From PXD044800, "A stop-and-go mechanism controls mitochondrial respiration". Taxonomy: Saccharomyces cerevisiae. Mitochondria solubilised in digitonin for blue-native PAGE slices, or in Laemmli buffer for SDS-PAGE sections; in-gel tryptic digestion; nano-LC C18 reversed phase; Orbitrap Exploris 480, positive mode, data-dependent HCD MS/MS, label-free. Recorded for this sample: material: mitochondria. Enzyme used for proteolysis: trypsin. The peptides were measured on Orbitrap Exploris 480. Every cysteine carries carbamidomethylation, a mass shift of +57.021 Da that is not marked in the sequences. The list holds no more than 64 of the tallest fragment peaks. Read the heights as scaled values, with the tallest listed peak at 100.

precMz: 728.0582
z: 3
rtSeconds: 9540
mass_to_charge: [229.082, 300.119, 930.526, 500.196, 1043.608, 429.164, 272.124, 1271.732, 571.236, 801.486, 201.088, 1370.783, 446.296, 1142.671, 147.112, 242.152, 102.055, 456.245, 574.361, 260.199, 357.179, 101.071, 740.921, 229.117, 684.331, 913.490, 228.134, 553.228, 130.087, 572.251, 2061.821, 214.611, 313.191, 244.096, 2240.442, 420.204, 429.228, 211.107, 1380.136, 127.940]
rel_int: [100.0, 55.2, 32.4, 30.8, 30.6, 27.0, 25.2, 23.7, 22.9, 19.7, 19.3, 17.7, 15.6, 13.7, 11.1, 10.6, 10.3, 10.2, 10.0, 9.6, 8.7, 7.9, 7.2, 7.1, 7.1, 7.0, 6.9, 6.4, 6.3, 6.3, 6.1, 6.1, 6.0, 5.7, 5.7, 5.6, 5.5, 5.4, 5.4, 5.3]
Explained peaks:
147.11: y(1) +K
260.20: y(2) +L
446.30: y(4) +SV
574.36: y(5) +Q
801.49: y(7) +NL
930.53: y(8) +E
1043.61: y(9) +L
1142.67: y(10) +V
1271.73: y(11) +E
1370.78: y(12) +V
229.08: b(2) +[Formyl]-EA
300.12: b(3) +A
429.16: b(4) +E
500.20: b(5) +A
571.24: b(6) +A
684.33: b(7) +I
130.09: y(1)-NH3
913.49: y(8)-NH3
740.92: y(13)-H2O++
553.23: b(6)-H2O
201.09: a(2)
272.12: a(3)
211.11: int VE-H2O
228.13: int QV
229.12: int VE
242.15: int IQ
357.18: int QVE
456.25: int QVEV
101.07: imm. Q
102.06: imm. E
Best candidate: [Formyl]-EAAEAAIQVEVLENLQSVLK
How sure: fairly high
Modified residues: formylation on the N-terminus
Molecular formula: C95H160N24O34
Monoisotopic mass: 2181.1529 Da
Explained intensity: 91%
Source protein: ATP synthase subunit delta, mitochondrial (ATP16, Q12165)
Protein's organism: Saccharomyces cerevisiae
Neutral mass: 2181.153 Da
Order not shown by the fragments: E1-A2, N14-L15, S17-V18